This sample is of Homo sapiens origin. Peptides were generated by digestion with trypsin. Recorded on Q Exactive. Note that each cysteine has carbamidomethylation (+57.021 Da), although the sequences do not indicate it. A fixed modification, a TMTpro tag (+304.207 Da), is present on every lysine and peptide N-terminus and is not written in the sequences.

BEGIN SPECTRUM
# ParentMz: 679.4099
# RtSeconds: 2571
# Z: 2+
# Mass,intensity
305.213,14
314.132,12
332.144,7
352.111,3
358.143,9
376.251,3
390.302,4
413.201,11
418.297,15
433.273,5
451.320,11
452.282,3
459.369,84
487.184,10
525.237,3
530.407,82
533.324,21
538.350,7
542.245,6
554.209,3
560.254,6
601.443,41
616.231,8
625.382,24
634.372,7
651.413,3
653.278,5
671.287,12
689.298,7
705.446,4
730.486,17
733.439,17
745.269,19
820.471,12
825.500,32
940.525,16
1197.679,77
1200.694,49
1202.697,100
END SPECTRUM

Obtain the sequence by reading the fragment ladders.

The precursor's neutral mass is 1356.805 Da, given m/z 679.4099 and charge 2+.

y ladder as read from the C-terminus, with water plus a proton (19.018) as the base:
y1 451.320: +432.302 = K(+304.21)
y2 538.350: +87.030 = S
y3 625.382: +87.032 = S
y5 825.500: +200.118 = a gap that fits L/I + S, or T + V (order open)
y6 940.525: +115.025 = D
Final y -> MH+: 417.29 = L/I with the terminal +304.21

For the b series, read from the N-terminus and start from a proton (1.007):
b1 418.297: +417.290 = L/I with the terminal +304.21
b2 533.324: +115.027 = D
b3 634.372: +101.048 = T
b4 733.439: +99.067 = V
b5 820.471: +87.032 = S
Subtracting water and the last b ion from MH+: 519.33 = a gap that fits K(+304.21) + S (order open)

Assigned peptide LDTVSSK, theoretical mass 1356.811 Da. The masses do not tell L from I, so that choice is not read from the ladders.

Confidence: 99%
Peak labels:
- 305.213: tag ion
- 390.302: a1
- 418.297: b1
- 451.320: y1
- 533.324: b2
- 538.350: y2
- 625.382: y3
- 634.372: b3
- 705.446: a4
- 733.439: b4
- 820.471: b5
- 825.500: y5
- 940.525: y6